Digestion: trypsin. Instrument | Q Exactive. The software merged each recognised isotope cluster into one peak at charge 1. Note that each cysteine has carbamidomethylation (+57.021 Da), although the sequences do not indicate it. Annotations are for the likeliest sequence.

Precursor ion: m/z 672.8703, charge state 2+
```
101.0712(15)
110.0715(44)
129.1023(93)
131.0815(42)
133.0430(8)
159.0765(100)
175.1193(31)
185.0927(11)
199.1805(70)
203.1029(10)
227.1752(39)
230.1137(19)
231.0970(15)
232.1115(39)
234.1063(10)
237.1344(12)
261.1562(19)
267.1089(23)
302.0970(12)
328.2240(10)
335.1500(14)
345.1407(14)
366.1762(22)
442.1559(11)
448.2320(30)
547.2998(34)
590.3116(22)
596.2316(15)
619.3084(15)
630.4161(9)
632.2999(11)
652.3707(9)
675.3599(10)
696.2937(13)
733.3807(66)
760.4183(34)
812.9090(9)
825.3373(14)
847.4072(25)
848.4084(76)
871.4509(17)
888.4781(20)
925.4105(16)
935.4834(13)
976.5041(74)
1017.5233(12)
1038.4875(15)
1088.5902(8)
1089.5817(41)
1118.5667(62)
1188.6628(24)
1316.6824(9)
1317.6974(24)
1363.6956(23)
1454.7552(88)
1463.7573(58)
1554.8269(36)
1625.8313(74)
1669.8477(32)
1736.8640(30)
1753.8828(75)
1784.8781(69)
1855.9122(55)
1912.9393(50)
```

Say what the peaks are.
| m/z | ion |
|---|---|
| 101.0712 | Q immonium |
| 129.1023 | y1-H2O |
| 199.1805 | a2 |
| 227.1752 | b2 |
| 261.1562 | y2 |
| 328.2240 | b3 |
| 590.3116 | y5 |
| 760.4183 | y7 |
| 871.4509 | y8-NH3 |
| 888.4781 | y8 |
| 1017.5233 | y9 |
| 1118.5667 | y10 |

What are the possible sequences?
{"ILTEQGLSLENK": "99%"}

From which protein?
Pteridine reductase (NEMVEDRAFT_v1g203195, A7RWI1), residues 228 to 239.

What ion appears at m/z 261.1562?
The ion at m/z 261.1562 is y2, corresponding to the last 2 residues (NK), charge 1+.

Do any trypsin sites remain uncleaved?
Zero.